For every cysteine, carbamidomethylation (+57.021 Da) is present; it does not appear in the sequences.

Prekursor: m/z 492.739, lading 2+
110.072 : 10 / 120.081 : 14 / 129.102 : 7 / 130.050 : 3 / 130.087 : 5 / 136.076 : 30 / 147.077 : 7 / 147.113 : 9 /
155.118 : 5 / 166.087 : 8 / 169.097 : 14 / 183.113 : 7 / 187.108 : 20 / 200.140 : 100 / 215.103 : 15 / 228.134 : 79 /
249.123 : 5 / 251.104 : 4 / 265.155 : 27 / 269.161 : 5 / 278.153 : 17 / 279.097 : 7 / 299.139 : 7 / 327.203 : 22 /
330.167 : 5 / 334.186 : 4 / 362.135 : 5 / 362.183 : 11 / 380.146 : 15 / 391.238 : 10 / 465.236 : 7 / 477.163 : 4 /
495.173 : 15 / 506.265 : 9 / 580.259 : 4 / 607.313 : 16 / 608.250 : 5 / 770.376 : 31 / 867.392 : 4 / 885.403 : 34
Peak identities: 129.102 [y1-H2O], 130.087 [y1-NH3], 136.076 [imm(Y)], 147.113 [y1], 187.108 [a2], 215.103 [b2], 278.153 [y2], 330.167 [int(TDI)], 362.135 [int(DYT-H2O)], 380.146 [int(DYT)], 391.238 [y3], 495.173 [int(DYTD)], 506.265 [y4], 607.313 [y5], 770.376 [y6], 867.392 [y7-H2O], 885.403 [y7]
Best candidate: VDYTDIMK [almost certain]
Modifications: none | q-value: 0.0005 | Precursor neutral mass: 983.463 Da | Specificity: one end was not made by the enzyme | Residues whose order the peaks leave open: none

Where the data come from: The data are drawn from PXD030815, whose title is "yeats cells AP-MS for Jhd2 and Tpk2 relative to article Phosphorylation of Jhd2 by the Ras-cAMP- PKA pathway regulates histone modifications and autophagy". The analysed material came from Saccharomyces cerevisiae. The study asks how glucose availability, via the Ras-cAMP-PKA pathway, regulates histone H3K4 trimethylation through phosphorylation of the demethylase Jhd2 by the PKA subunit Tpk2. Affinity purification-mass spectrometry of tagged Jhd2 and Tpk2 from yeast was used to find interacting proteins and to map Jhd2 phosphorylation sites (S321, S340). Experimental condition: material: affinity-purified protein complexes from cell lysate; medium: YPD rich medium; time: grown to OD600 1.0; extract: anti-FLAG or IgG bead affinity purification, on-bead trypsin digest. Proteolysis: trypsin. Spectra were recorded on Q Exactive HF using HCD fragmentation.